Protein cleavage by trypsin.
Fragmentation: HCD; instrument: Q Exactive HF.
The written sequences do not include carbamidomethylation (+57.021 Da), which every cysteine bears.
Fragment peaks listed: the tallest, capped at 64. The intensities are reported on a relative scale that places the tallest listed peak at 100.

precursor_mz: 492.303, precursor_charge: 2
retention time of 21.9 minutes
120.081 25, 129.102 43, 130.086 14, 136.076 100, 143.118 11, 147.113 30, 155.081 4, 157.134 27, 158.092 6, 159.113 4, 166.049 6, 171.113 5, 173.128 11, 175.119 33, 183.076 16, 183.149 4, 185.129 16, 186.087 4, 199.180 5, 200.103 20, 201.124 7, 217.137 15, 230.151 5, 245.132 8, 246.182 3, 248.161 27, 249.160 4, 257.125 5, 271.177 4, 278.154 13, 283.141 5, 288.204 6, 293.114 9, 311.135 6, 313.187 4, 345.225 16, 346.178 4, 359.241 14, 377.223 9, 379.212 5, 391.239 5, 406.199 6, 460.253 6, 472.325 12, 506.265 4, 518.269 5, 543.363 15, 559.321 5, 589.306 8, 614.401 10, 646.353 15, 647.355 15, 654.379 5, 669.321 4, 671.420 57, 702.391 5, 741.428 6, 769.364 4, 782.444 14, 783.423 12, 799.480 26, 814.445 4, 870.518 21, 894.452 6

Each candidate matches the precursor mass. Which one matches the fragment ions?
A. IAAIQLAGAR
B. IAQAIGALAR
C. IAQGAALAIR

C. Matched b and y ions: 4 for A, 7 for B and 11 for C.

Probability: 0.99
Assigned peaks:
157.13 a2
158.09 y1-NH3
175.12 y1
185.13 b2
200.10 internal GAA
257.13 internal AQG
271.18 y2-NH3
288.20 y2
313.19 b3
359.24 y3
472.33 y4
543.36 y5
614.40 y6
671.42 y7
799.48 y8
870.52 y9
Probably co-isolated: DGYSVDGLR [z=2] - y3 345.23, y4 460.25, y5 559.32, y6 646.35